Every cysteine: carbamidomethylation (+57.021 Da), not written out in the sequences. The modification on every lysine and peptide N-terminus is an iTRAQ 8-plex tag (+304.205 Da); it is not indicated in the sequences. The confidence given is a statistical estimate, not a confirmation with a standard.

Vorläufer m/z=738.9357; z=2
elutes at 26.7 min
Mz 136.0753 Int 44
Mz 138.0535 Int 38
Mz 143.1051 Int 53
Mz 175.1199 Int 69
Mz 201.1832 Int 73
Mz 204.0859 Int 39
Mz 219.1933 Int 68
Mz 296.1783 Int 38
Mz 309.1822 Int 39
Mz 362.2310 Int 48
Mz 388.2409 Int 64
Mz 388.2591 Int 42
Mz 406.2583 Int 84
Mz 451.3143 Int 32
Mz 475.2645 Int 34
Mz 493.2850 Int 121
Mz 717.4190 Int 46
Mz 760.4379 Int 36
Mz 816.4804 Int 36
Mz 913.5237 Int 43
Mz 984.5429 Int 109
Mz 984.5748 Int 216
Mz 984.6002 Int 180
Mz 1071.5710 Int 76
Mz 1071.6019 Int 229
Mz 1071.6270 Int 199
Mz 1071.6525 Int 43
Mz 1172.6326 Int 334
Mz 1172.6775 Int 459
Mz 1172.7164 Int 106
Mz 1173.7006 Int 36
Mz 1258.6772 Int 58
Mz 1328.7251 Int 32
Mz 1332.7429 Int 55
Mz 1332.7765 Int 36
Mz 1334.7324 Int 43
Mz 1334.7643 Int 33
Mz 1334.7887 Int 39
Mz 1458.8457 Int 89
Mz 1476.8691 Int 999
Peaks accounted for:
y1 175.1199
y7 717.4190
y8 816.4804
y10 984.5748
y11 1071.6270
b1 406.2583
b2 493.2850
b5 760.4379
Proposed sequence: TSPAVTALAVSR
Assignment confidence: fairly confident
Alternative assignments: none found
Monoisotopic mass: 1475.8614 Da
Error: -3.1 ppm
Cleavages seen: 5 of 11
Source protein: WDFY family member 4 (WDFY4, A0ABI7WFY8)
Position in protein: 3154-3165
Observed mass: 1475.857 Da

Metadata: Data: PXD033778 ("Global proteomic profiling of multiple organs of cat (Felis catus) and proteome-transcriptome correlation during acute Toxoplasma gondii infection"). Sample: Felis catus. Recorded for this sample: time: 7 days post-infection. Protease: trypsin. MS/MS acquired on TripleTOF 5600.